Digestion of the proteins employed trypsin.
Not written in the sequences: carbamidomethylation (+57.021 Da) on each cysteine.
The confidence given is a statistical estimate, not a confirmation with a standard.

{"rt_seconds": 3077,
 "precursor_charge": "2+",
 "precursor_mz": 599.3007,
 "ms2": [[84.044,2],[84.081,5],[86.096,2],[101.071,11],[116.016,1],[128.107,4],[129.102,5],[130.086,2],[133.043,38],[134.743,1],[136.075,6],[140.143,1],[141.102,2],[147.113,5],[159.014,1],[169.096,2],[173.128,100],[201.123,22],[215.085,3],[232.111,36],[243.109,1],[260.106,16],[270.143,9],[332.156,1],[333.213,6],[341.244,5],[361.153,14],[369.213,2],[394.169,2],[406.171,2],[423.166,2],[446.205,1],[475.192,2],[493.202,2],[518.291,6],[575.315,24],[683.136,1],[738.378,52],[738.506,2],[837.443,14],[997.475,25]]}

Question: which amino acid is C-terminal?
Lysine, K.

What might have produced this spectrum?
TVCVYGGQSVK
Est. probability: 99%
Also possible: none in contention

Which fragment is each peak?
* 84.044 = immonium Q-NH3
* 84.081 = immonium K-NH3
* 101.071 = immonium Q
* 129.102 = y1-H2O
* 130.086 = y1-NH3
* 133.043 = immonium C(cam)
* 136.075 = immonium Y
* 147.113 = y1
* 173.128 = a2
* 201.123 = b2
* 232.111 = internal VC-CO
* 243.109 = internal GGQ
* 260.106 = internal VC
* 333.213 = y3
* 361.153 = b3
* 406.171 = internal YGGQ
* 423.166 = internal CVY
* 518.291 = y5
* 575.315 = y6
* 738.378 = y7
* 837.443 = y8
* 997.475 = y9

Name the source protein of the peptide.
DEAD-box ATP-dependent RNA helicase RhpA (rhpA, O25029, Helicobacter pylori), residues 118 to 128.

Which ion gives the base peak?
Peak at m/z 173.128, assigned a2: the first 2 residues (TV), charge 1+, minus CO.

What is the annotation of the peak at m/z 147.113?
The peak at m/z 147.113 is the ion y1, which here means the last residue (K), charge 1+.

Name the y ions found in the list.
y1, y3, y5, y6, y7, y8 and y9.